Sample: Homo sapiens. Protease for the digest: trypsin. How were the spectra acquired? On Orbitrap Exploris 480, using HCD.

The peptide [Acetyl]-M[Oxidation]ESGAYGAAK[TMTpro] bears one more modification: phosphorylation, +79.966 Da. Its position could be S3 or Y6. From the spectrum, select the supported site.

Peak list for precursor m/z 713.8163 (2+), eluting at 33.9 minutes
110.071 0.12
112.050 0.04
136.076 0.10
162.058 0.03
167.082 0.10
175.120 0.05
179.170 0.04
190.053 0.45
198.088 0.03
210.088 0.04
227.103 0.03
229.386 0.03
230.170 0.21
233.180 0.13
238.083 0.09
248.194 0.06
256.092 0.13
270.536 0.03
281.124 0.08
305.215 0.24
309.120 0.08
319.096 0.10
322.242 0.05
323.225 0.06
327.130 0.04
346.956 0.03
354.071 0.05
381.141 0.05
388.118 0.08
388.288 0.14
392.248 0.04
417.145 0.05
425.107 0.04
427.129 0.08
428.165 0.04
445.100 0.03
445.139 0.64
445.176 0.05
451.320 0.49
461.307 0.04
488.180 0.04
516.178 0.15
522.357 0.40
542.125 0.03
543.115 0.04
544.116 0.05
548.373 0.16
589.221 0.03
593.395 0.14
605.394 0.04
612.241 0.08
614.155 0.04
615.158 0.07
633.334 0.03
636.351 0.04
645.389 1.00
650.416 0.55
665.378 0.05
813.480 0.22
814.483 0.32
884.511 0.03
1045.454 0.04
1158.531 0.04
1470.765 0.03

The position is S3, as in [Acetyl]-M[Oxidation]ES[Phospho]GAYGAAK[TMTpro]. The ion evidence from b4 at 543.115, b5 at 614.155 and y5 at 813.480 matches a modified S3 and not a modification on Y6.

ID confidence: 0.99
Assignments:
451.320	y1
522.357	y2
593.395	y3
650.416	y4
813.480	y5
884.511	y6
190.053	b1
319.096	b2
543.115	b4
614.155	b5
388.118	b3-H3PO4
445.139	b4-H3PO4
516.178	b5-H3PO4
162.058	a1
354.071	ES[Phospho]G internal
425.107	ES[Phospho]GA internal
136.076	Imm-Y
305.215	tag ion